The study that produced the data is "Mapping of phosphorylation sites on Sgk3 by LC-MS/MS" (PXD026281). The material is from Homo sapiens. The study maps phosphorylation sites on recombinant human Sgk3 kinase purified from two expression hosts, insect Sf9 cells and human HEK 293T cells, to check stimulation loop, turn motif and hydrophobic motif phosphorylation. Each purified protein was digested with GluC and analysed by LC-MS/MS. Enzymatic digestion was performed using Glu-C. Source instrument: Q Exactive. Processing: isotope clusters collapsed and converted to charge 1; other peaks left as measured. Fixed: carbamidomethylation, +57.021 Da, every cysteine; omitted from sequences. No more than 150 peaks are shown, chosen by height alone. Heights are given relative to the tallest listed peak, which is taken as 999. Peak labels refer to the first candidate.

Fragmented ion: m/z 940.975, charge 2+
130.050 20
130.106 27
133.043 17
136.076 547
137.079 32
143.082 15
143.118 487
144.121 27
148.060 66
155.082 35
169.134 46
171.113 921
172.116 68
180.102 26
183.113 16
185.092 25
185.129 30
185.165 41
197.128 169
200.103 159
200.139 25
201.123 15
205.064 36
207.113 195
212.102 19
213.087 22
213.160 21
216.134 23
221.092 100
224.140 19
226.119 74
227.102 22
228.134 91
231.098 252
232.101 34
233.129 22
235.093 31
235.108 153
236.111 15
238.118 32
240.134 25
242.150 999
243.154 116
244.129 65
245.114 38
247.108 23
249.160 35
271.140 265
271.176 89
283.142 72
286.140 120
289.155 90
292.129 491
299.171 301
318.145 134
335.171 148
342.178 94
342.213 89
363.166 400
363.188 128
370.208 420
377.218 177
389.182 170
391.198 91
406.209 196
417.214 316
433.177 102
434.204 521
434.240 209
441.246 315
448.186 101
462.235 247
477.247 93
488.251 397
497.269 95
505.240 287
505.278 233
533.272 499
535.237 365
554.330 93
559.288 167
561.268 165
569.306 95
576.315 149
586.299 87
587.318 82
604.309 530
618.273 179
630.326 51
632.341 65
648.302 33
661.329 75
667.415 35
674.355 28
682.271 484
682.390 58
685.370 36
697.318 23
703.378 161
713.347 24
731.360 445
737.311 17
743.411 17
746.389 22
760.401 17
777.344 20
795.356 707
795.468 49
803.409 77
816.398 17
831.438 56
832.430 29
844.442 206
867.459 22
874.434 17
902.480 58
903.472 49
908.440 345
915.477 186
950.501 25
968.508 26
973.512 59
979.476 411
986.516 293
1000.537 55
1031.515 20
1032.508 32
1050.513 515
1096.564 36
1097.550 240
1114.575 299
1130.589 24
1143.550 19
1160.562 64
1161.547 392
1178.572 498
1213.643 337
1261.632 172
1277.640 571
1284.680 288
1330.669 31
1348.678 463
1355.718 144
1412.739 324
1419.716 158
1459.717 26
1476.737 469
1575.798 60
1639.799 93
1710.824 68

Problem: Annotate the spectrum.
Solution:
148.060 → y1 +E
235.093 → y2 +S
363.188 → y3 +K
535.237 → y5 +GD
682.271 → y6 +M[Oxidation]
795.356 → y7 +L
908.440 → y8 +I
979.476 → y9 +A
1050.513 → y10 +A
1178.572 → y11 +Q
1277.640 → y12 +V
1348.678 → y13 +A
1419.716 → y14 +A
1476.737 → y15 +G
1639.799 → y16 +Y
1710.824 → y17 +A
171.113 → b2 +AV
242.150 → b3 +A
462.235 → b5 +YG
533.272 → b6 +A
604.309 → b7 +A
703.378 → b8 +V
831.438 → b9 +Q
902.480 → b10 +A
973.512 → b11 +A
130.050 → y1-H2O
618.273 → y6-CH4SO
731.360 → y7-CH4SO
777.344 → y7-H2O
844.442 → y8-CH4SO
915.477 → y9-CH4SO
986.516 → y10-CH4SO
1032.508 → y10-H2O
1114.575 → y11-CH4SO
1160.562 → y11-H2O
1161.547 → y11-NH3
1213.643 → y12-CH4SO
1284.680 → y13-CH4SO
1330.669 → y13-H2O
1355.718 → y14-CH4SO
1412.739 → y15-CH4SO
1459.717 → y15-NH3
1575.798 → y16-CH4SO
224.140 → b3-H2O
586.299 → b7-H2O
685.370 → b8-H2O
143.118 → a2
434.240 → a5
505.278 → a6
576.315 → a7
143.082 → internal-AA
185.129 → internal-AI
200.103 → internal-QA
200.139 → internal-VQ-CO
205.064 → internal-M[Oxidation]G
207.113 → internal-AY-CO
216.134 → internal-KS
221.092 → internal-YG
228.134 → internal-VQ
235.108 → internal-AY
244.129 → internal-DK
271.140 → internal-QAA
292.129 → internal-AYG
299.171 → internal-AVQ
363.166 → internal-AYGA
370.208 → internal-AAVQ
391.198 → internal-VAYG
433.177 → internal-LM[Oxidation]GD
448.186 → internal-M[Oxidation]GDK
136.076 → Imm-Y
137.079 → Imm-Y 13C
144.121 → a2 13C
172.116 → b2 13C
236.111 → internal-AY 13C
243.154 → b3 13C

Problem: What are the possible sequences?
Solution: AVAYGAAVQAAILM[Oxidation]GDKSE
How sure: 99%
Close rivals: n/a

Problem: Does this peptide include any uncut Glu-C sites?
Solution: It has none.

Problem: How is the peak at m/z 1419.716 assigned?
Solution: The annotation at m/z 1419.716 is y14, which stands for the last 14 residues (AAVQAAILMGDKSE), charge 1+.